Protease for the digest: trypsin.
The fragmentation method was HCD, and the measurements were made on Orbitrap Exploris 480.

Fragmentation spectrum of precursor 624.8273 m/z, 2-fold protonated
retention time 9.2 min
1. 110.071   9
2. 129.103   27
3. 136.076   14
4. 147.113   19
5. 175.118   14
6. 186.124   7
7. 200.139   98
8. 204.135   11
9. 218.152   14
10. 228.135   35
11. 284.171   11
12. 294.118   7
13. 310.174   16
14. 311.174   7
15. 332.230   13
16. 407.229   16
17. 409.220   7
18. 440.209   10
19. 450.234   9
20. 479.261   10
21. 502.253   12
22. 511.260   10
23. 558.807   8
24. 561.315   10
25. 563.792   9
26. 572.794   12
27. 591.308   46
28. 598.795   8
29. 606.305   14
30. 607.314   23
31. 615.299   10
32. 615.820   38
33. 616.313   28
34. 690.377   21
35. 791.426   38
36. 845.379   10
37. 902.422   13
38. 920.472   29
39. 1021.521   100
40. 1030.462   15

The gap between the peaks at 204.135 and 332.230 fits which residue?
Subtraction gives 128.095, which matches the residue mass of lysine (K) (128.095).

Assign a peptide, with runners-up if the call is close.
NLTETVGSDKGK
Reliability: 0.99

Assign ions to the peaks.
y10 = 1021.52 | a2 = 200.14 | y6 = 591.31 | precursor-H2O++ = 615.82 | y8 = 791.43 | b2 = 228.14 | y9 = 920.47 | precursor-NH3++ = 616.31 | y1-H2O = 129.10 | y7 = 690.38 | y1 = 147.11 | y3 = 332.23 | y10-H2O++ = 502.25 | y2 = 204.14 | y10++ = 511.26 | b4-H2O = 440.21 | y11-H2O++ = 558.81 | b3-H2O = 311.17 | y2-H2O = 186.12

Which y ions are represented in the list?
y1, y2, y3, y6, y7, y8, y9 and y10.